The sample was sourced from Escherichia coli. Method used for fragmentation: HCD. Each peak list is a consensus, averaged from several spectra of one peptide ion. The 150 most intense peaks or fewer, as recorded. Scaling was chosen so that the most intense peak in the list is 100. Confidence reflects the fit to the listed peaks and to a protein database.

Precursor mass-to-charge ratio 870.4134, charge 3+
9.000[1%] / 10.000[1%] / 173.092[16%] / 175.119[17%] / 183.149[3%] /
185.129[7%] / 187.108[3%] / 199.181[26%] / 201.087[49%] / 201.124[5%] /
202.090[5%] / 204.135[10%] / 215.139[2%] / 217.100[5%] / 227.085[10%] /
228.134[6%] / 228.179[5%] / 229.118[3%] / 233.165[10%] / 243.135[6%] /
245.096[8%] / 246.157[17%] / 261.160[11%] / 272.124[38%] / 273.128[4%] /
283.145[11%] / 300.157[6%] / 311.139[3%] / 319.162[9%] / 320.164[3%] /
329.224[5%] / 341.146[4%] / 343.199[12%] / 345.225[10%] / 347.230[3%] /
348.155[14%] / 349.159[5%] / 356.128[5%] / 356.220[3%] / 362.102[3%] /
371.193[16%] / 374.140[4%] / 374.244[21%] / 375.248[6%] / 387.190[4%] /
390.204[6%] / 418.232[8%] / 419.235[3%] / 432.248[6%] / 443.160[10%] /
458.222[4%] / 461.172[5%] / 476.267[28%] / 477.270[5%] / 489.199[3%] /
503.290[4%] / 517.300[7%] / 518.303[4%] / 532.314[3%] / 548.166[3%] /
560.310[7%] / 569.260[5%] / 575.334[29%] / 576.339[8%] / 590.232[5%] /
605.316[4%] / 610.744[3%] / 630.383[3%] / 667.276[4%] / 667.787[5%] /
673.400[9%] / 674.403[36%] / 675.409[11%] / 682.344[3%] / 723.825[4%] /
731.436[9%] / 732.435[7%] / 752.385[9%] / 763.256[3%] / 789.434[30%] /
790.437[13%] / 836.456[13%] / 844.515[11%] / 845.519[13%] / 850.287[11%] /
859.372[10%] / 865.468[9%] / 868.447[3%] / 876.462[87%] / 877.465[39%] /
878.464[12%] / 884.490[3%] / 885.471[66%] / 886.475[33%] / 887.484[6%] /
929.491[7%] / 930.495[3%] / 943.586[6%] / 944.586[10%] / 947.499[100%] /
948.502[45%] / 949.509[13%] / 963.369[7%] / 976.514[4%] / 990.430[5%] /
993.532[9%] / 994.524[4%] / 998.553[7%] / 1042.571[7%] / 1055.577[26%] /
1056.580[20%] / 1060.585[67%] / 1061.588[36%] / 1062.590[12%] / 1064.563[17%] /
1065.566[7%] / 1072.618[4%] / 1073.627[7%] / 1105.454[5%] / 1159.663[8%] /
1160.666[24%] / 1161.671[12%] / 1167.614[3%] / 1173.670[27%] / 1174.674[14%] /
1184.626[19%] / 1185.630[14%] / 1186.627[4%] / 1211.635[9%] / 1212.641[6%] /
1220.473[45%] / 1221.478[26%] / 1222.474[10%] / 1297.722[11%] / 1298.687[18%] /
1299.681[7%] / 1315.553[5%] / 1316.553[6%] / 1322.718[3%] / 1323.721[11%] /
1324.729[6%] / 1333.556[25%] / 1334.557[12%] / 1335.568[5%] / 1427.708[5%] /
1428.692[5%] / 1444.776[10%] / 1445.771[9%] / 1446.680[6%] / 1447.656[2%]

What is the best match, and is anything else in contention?
  AEAVC(+57.02)SQEAM(+15.99)DDIILASDVVMVAR (prob. 0.99)

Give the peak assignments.
| m/z | ion |
|---|---|
| 173.09 | a2 |
| 175.12 | y1 |
| 185.13 | int. LA |
| 201.09 | b2 |
| 201.12 | int. DI-CO |
| 202.09 | b2 M+1 |
| 229.12 | int. DI |
| 246.16 | y2 |
| 272.12 | b3 |
| 273.13 | b3 M+1 |
| 300.16 | int. EAV |
| 343.20 | a4 |
| 345.23 | y3 |
| 371.19 | b4 |
| 387.19 | int. LASD |
| 476.27 | y4 |
| 477.27 | y4 M+1 |
| 575.33 | y5 |
| 576.34 | y5 M+1 |
| 674.40 | y6 |
| 675.41 | y6 M+1 |
| 789.43 | y7 |
| 790.44 | y7 M+1 |
| 876.46 | y8 |
| 877.47 | y8 M+1 |
| 878.46 | y8 M+2 |
| 929.49 | y9-H2O |
| 930.50 | y9-H2O M+1 |
| 947.50 | y9 |
| 948.50 | y9 M+1 |
| 949.51 | y9 M+2 |
| 1042.57 | y10-H2O |
| 1060.59 | y10 |
| 1061.59 | y10 M+1 |
| 1062.59 | y10 M+2 |
| 1173.67 | y11 |
| 1174.67 | y11 M+1 |

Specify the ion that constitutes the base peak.
For m/z 947.499, the assignment is y9: the last 9 residues (ASDVVMVAR), charge 1+.